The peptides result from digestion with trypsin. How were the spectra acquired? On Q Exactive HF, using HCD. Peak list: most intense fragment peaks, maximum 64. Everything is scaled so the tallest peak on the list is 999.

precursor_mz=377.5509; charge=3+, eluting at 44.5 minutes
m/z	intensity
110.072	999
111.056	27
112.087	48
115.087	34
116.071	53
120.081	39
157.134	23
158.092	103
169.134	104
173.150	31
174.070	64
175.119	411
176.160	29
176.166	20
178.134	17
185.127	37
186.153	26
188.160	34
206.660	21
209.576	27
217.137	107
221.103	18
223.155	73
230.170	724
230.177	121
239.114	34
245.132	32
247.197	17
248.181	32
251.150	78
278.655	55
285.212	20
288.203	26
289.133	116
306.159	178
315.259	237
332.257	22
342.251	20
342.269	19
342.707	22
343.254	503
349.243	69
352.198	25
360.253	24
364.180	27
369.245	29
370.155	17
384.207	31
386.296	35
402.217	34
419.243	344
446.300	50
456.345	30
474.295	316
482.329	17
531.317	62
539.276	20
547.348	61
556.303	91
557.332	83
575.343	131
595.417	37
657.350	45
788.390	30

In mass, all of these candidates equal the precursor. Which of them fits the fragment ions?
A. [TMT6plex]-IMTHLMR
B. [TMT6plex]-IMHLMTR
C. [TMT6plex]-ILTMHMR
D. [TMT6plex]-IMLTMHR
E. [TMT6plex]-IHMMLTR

Candidate A: [TMT6plex]-IMTHLMR.

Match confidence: very strong
Ions assigned: H immonium = 110.072 | R-NH3 immonium = 112.087 | y1-NH3+ = 158.092 | y1+ = 175.119 | int. LM-CO = 217.137 | int. TH-H2O = 221.103 | int. HL-CO = 223.155 | intact tag = 230.170 | int. TH = 239.114 | int. LM = 245.132 | int. HL = 251.150 | y4++ = 278.655 | y2-NH3+ = 289.133 | y2+ = 306.159 | a1+ = 315.259 | b1+ = 343.254 | int. THL = 352.198 | int. MTH = 370.155 | y3-NH3+ = 402.217 | y3+ = 419.243 | a2+ = 446.300 | b2+ = 474.295 | y4-NH3+ = 539.276 | a3+ = 547.348 | y4+ = 556.303 | b3-H2O+ = 557.332 | b3+ = 575.343 | y5+ = 657.350 | y6+ = 788.390